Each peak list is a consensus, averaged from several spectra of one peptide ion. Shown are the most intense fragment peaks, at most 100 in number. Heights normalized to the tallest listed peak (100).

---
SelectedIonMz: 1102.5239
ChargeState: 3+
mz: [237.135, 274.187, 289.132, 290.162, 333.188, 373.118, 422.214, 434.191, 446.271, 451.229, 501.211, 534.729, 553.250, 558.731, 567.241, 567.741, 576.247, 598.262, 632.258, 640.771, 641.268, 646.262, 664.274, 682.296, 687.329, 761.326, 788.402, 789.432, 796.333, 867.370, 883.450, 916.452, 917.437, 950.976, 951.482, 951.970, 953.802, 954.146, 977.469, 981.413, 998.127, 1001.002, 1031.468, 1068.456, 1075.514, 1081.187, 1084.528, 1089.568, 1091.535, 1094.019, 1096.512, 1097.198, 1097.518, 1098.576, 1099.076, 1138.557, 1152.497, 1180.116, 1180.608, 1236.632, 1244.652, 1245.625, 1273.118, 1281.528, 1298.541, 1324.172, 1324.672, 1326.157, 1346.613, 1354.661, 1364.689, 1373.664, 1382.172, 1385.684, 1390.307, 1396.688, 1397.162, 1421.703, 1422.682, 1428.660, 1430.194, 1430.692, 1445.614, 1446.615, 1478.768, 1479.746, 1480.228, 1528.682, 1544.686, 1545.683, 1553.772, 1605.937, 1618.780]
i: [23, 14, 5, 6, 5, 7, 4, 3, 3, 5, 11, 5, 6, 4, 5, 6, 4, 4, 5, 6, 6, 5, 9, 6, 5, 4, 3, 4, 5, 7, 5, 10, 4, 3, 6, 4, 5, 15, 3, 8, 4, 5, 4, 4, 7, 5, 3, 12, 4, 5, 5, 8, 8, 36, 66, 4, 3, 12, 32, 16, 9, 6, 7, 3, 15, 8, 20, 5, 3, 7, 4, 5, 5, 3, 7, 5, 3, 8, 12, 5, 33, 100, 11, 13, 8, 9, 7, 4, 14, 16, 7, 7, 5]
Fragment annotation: y3 (333.188); y4 (446.271); y7 (789.432); y9 (1089.568); y10 (1236.632); y12 (1478.768); y19^2 (1138.557); y22^2 (1273.118); y23^2 (1354.661); y25^3 (998.127); b4 (451.229); b5 (598.262); b6 (761.326); p-CH4SO^3 (1081.187); p-H2O^3 (1096.512)
Rank 1: EAIHM[Oxidation]YGPDYGFDTTINKFNWETLIASR (confidence 0.90)
PTMs: oxidation on M5 | Share of listed intensity explained: 11% | Bond coverage: 11 of 27 | Order taken from the database: E1-I3, G7-D9, Y10-I16, N17-K18, N20-W21, E22-L24, A26-R28

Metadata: Sampled organism(s): Escherichia coli. Fragmentation: HCD.